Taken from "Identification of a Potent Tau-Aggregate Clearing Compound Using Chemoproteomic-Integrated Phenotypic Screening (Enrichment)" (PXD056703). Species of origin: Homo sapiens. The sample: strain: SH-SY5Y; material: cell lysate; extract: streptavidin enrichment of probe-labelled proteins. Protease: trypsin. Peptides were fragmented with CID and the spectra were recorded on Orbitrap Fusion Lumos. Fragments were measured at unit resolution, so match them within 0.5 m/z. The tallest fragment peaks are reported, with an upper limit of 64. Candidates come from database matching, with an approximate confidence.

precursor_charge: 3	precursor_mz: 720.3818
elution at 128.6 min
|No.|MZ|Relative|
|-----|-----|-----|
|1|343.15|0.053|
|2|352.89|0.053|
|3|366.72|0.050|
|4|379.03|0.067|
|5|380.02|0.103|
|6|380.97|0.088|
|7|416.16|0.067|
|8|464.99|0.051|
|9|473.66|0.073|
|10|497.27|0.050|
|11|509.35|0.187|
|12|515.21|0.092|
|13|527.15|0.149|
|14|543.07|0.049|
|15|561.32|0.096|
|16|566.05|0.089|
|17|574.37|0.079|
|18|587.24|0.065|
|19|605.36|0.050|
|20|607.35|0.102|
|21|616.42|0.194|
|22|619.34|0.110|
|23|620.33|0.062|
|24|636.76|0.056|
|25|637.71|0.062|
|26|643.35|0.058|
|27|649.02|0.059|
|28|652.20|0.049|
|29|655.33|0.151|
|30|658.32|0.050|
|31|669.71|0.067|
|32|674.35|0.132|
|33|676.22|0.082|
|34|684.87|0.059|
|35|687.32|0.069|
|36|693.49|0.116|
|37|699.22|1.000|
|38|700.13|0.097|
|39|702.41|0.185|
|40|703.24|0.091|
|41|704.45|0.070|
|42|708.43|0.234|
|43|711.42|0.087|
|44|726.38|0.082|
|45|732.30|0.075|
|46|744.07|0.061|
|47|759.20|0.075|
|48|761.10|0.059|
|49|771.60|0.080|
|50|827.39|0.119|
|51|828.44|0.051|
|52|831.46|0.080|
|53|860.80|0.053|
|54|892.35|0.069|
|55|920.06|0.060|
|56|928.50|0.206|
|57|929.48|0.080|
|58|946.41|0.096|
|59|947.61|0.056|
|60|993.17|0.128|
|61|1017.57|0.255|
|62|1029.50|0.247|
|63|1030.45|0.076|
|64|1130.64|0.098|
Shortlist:
1. (+229.16)-IM(+15.99)EIVDAITTTAQSHQR, 95%
2. (+229.16)-IM(+15.99)EVIDAITTTAQSHQR, 5%
The evidence is split between these peptides.
PTMs: a TMT 6/10/11-plex tag on the N-terminus and oxidation on M2; Monoisotopic mass: 2158.1255 Da; Error: -0.9 ppm; Share of listed intensity explained: 41%; Bond coverage: 11 of 16
Fragment annotation (top candidate): y4 = 527.15; y5 = 655.33; y6 = 726.38; y7 = 827.39; y8 = 928.50; y9 = 1029.50; y9++ = 515.21; b3 = 619.34; b5 = 831.46; b6 = 946.41; b7 = 1017.57; b8 = 1130.64; b8++ = 566.05; b9++ = 616.42; b16++ = 993.17; y4-H2O or b7++ = 509.35; y11++ or b9-H2O++ = 607.35; b11-H2O++ or y6-H2O = 708.43; y7 isotope = 828.44; y8 isotope = 929.48; y9 isotope = 1030.45